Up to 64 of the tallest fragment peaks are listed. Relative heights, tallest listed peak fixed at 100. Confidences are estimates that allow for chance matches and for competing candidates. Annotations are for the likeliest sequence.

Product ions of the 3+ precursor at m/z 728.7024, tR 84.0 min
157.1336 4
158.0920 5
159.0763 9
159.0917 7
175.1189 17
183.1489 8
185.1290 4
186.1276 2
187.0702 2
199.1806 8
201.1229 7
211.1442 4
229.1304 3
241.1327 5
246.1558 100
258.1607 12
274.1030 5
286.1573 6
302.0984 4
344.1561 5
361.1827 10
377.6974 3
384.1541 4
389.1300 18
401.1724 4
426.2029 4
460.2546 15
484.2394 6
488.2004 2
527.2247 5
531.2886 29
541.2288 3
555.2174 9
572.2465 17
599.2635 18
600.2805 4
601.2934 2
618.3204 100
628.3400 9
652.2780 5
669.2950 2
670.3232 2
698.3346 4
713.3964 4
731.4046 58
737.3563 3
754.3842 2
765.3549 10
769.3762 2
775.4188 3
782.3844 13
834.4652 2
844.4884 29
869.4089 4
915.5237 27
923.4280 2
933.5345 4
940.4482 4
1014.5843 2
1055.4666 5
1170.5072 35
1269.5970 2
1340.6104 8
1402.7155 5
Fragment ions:
mz,ion
175.1189,y1
246.1558,y2
361.1827,y3
460.2546,y4
531.2886,y5
618.3204,y6
731.4046,y7
844.4884,y8
915.5237,y9
1014.5843,y10
1402.7155,y14
286.1573,b2
572.2465,b5
669.2950,b6
782.3844,b7
869.4089,b8
940.4482,b9
1170.5072,b11
1340.6104,b13
158.0920,y1-NH3
229.1304,y2-NH3
344.1561,y3-NH3
601.2934,y6-NH3
713.3964,y7-H2O
555.2174,b5-NH3
652.2780,b6-NH3
765.3549,b7-NH3
923.4280,b9-NH3
258.1607,a2
754.3842,a7
157.1336,int(AL-CO)
159.0763,int(SA)
183.1489,int(PI-CO)
185.1290,int(AL)
187.0702,int(AD)
201.1229,int(IS)
211.1442,int(PI)
274.1030,int(SAD)
302.0984,int(ADD)
384.1541,int(DGNP)
389.1300,int(SADD)
484.2394,int(PISAD)
599.2635,int(PISADD)
159.0917,imm. W
Best hit: WVDGNPISADDVALLSAVDAR
P(correct): 0.99
Modified residues: none
Chemical formula: C95H150N26O33
Matched intensity: 89%
Cleavages seen: 16 of 20
Organism: Dreissena polymorpha
Measured neutral mass: 2183.085 Da
Order not fixed by the main ion series: W1-V2, D3-N5

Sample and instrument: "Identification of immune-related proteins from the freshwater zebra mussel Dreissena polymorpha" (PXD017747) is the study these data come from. Species of origin: Dreissena polymorpha. Enzymatic digestion was performed using trypsin. For these measurements the instrument was Q Exactive HF.